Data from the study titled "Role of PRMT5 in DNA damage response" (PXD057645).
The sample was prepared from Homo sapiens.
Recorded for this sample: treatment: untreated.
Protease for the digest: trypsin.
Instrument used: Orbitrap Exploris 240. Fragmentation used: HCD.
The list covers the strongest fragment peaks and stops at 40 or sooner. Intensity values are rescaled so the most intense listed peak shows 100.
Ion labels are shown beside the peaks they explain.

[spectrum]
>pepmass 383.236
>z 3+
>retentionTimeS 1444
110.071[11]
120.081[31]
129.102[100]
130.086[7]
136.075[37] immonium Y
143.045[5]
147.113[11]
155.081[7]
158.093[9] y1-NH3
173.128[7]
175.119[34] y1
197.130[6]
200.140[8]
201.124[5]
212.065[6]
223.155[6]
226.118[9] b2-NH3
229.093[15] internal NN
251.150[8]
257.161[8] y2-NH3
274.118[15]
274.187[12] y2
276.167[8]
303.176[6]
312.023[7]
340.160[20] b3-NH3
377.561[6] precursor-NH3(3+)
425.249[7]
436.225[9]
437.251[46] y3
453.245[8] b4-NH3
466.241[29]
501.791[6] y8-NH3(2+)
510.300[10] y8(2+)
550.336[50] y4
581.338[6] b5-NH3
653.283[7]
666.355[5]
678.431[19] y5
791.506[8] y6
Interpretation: KNNIKLYVR
Confidence: 99%
Mods: none
Elemental formula: C52H90N16O13
Monoisotopic mass: 1146.6873 Da
Cleavages seen: 7 of 8
Measured neutral mass: 1146.686 Da